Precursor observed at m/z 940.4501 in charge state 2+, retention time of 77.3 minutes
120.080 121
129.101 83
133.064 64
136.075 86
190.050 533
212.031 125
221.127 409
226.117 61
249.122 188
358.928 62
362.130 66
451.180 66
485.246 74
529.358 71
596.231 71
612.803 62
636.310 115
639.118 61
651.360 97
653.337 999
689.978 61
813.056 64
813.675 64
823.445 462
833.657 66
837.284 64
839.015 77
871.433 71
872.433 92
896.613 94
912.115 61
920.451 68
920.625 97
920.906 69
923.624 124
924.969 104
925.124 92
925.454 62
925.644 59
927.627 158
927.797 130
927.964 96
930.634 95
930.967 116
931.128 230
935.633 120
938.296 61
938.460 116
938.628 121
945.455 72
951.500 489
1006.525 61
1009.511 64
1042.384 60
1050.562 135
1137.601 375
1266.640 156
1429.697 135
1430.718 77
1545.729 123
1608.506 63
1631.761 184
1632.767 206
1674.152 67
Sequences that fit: {"TFSDYESVQGLPAFRY": "99%"}
Mods: none
Calculated monoisotopic mass: 1878.8788 Da
Mass error: +3.6 ppm
Matched intensity: 50%
Bonds covered: 9 of 15
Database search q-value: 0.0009
Measured neutral mass: 1878.886 Da
Residues whose order the peaks leave open: T1-F2, S3-D4, G10-L11, P12-A13, F14-Y16
Peak identities:
- 120.080: F immonium
- 136.075: Y immonium
- 221.127: a2
- 249.122: b2
- 451.180: b4
- 485.246: y3
- 596.231: b5-H2O
- 636.310: y5-NH3
- 653.337: y5
- 823.445: y7
- 951.500: y8
- 1050.562: y9
- 1137.601: y10
- 1266.640: y11
- 1429.697: y12
- 1430.718: y12 13C
- 1631.761: y14
- 1632.767: y14 13C

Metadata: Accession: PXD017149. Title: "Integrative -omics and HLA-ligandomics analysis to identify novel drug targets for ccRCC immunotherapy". Sampled organism(s): Homo sapiens. Sample conditions: material: tumor tissue; clinical group: clear cell renal cell carcinoma; extract: HLA class II peptides (Tü39 and L243 immunoprecipitation). The peptides were measured without protease digestion. Spectra were acquired by HCD fragmentation; the instrument was LTQ Orbitrap.